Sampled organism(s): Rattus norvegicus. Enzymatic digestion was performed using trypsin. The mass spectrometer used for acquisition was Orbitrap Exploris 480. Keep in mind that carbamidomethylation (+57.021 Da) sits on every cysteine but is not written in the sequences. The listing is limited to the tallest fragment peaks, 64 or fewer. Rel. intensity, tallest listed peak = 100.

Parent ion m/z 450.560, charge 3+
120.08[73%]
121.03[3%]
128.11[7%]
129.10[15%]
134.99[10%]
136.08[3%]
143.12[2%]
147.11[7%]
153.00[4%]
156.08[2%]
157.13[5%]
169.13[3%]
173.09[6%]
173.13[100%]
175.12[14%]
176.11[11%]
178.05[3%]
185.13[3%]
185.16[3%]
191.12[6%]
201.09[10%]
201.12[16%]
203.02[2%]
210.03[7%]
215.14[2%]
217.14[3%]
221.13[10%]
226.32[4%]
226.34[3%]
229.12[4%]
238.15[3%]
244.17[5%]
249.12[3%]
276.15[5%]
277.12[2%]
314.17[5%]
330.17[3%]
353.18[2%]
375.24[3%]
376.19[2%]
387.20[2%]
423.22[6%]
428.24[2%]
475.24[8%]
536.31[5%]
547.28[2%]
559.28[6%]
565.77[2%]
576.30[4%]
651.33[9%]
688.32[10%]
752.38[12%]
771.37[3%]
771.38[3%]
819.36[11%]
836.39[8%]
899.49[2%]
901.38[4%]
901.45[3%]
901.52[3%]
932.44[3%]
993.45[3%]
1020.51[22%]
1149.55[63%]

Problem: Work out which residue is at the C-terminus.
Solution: Arginine, written R.

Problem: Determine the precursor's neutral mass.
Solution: Multiplying (m/z − 1.00728) by 3 gives a neutral mass of 1348.658 Da.

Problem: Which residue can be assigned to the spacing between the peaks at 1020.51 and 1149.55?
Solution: The residue matching the gap of 129.04 is glutamate (E), residue mass 129.04.

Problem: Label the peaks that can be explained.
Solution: int AL-CO (157.13); int EA-CO (173.09); a2+ (173.13); y1+ (175.12); int AL (185.13); int EA (201.09); b2+ (201.12); int IEA (314.17); b3+ (330.17); y5++ (353.18); y3-NH3+ (428.24); y7++ (475.24); y4-NH3+ (559.28); y4+ (576.30); y5-NH3+ (688.32); y6-NH3+ (819.36); y6+ (836.39); y7-NH3+ (932.44); y8+ (1020.51); y9+ (1149.55)

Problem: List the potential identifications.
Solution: SIEALMEMNRR
Estimated probability: 99%

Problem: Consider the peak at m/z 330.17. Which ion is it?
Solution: mz=330.17; ion=b3+; description=the first 3 residues (SIE), charge 1+

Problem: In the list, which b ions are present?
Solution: b2 and b3.

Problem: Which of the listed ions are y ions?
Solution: y1, y4, y5, y6, y7, y8 and y9.

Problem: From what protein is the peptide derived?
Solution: Disks large homolog 3 (Dlg3, Q62936), residues 779 to 789.